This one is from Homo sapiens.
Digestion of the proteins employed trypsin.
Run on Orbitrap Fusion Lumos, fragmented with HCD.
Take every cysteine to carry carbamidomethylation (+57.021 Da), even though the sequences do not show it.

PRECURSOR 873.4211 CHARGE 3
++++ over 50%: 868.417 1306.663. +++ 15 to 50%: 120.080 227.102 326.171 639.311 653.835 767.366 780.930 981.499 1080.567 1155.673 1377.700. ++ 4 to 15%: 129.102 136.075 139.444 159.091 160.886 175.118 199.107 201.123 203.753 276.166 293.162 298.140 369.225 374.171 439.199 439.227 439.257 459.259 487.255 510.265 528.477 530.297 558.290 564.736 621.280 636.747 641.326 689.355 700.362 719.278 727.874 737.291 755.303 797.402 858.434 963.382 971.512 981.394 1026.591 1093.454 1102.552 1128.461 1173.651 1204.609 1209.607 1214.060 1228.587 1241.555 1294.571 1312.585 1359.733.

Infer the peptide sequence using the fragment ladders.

The precursor m/z of 873.4211 at charge 3+ translates to a neutral mass of 2617.241 Da.

y series, reading in from the C-terminus, initial value water plus a proton (19.018):
y1 175.118: +156.100 = R
y2 276.166: +101.048 = T
y3 439.227: +163.061 = Y
y4 510.265: +71.038 = A
y5 639.311: +129.046 = E
y6 767.366: +128.055 = Q
y7 868.417: +101.051 = T
y8 981.499: +113.082 = L/I
y9 1080.567: +99.068 = V
y10 1209.607: +129.040 = E
y11 1306.663: +97.056 = P
y12 1377.700: +71.037 = A
Remainder from the last y ion to MH+: 1240.55 = residues not identified by this step

From the N-terminus, the b series, with one proton (1.007) as its origin:
b? 755.303: +754.296 = residues not identified by this step
b? 981.394: +226.091 = a gap (could be E + P, in either order)
b? 1128.461: +147.067 = F
b? 1241.555: +113.094 = L/I
b? 1312.585: +71.030 = A

These singly charged ions give only part of the sequence: [gap 754.296][gap 226.091]FLAPEVLTQEAYTR. Each L may be isoleucine.

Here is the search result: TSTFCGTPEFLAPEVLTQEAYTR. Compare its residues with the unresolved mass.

The gap of 754.296 is TSTFC(+57.02)GT, calculated 754.296.
The gap of 226.091 is PE, calculated 226.095.
Its calculated mass is 2617.237 Da, and the precursor gives 2617.241.

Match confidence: very strong, 99%
Fragment annotation: imm. F 120.080, imm. Y 136.075, y1 175.118, int(TP) 199.107, int(PE) 227.102, y2 276.166, int(APE) 298.140, int(PEV) 326.171, int(PEF) 374.171, y3 439.227, int(PEVL) 439.257, int(PEFL) 487.255, y4 510.265, int(PEFLA) 558.290, y5 639.311, y11^2 653.835, y12^2 689.355, b7-H2O 737.291, b7 755.303, y6 767.366, y7 868.417, b9-H2O 963.382, b9 981.394, y8 981.499, y9 1080.567, b10 1128.461, y10 1209.607, b11 1241.555, b12-H2O 1294.571, y11 1306.663, b12 1312.585, y12 1377.700